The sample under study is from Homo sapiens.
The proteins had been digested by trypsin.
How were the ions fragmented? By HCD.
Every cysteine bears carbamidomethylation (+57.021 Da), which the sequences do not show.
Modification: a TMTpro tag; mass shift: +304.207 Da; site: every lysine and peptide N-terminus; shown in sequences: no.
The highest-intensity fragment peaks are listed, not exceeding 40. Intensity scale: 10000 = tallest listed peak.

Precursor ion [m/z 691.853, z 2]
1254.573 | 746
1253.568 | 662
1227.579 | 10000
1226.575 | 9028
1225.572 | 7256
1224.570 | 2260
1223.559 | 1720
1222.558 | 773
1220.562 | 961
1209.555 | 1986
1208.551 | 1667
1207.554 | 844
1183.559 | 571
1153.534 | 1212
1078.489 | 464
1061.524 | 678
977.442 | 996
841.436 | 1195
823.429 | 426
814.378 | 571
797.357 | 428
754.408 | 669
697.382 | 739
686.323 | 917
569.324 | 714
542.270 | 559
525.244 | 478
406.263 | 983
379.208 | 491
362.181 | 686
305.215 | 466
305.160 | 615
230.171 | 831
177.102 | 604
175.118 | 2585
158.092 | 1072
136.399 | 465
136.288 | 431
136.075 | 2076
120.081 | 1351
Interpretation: TYQGSYGFR
Estimated confidence: 99%
PTMs: only the fixed ones | Bond coverage: 8 of 8 | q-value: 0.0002 | Measured neutral mass: 1381.691 Da | Stretches of unproven order: none
Fragment matches: 120.081 -> imm. F, 136.075 -> imm. Y, 158.092 -> y1-NH3, 175.118 -> y1, 305.160 -> y2-NH3, 305.215 -> intact tag, 362.181 -> y3-NH3, 379.208 -> y3, 406.263 -> b1, 525.244 -> y4-NH3, 542.270 -> y4, 569.324 -> b2, 686.323 -> y6, 697.382 -> b3, 754.408 -> b4, 797.357 -> y7-NH3, 814.378 -> y7, 823.429 -> b5-H2O, 841.436 -> b5, 977.442 -> y8, 1061.524 -> b7